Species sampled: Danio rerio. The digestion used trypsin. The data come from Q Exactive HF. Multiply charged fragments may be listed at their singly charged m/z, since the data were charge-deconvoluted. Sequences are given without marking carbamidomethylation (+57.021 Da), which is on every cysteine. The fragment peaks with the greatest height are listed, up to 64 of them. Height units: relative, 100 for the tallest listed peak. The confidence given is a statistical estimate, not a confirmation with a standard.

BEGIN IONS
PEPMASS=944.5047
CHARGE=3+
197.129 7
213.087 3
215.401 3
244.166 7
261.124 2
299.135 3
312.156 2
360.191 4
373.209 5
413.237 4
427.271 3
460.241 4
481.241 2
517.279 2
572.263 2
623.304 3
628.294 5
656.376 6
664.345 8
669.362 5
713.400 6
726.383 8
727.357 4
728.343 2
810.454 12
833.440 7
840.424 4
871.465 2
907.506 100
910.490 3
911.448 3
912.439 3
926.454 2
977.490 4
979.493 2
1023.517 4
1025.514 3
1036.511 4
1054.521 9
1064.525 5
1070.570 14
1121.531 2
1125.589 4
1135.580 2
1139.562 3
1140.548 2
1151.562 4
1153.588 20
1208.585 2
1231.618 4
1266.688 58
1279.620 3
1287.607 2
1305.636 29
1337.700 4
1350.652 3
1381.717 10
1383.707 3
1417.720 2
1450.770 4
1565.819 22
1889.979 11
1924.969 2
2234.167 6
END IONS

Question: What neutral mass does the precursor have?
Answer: It is 2830.492 Da, since (m/z − 1.00728) × 3 gives that value.

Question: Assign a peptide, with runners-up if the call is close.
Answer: AGLGKPSDPSSGVLALDPVYPPGPPAFPK
Probability: 0.99

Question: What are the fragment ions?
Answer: 244.166 = y2 | 656.376 = y6 | 713.400 = y7 | 810.454 = y8 | 907.506 = y9 | 1070.570 = y10 | 1381.717 = y13 | 427.271 = b5 | 726.383 = b8 | 1054.521 = b12 | 1153.588 = b13 | 1266.688 = b14 | 1337.700 = b15 | 669.362 = b15^2 | 1565.819 = b17 | 979.493 = b11-18 | 1036.511 = b12-18 | 1135.580 = b13-18 | 1125.589 = a13 | 197.129 = internal PV | 213.087 = internal DP | 261.124 = internal YP | 312.156 = internal DPV | 360.191 = internal PVY | 517.279 = internal PPGPPA

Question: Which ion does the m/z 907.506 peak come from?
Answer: The signal at m/z 907.506 is annotated y9: the last 9 residues (PPGPPAFPK), charge 1+.

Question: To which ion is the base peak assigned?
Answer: The peak at m/z 907.506 is the ion y9, which here means the last 9 residues (PPGPPAFPK), charge 1+.

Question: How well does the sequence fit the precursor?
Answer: The theoretical m/z is 944.5041, which gives an error of +0.6 ppm.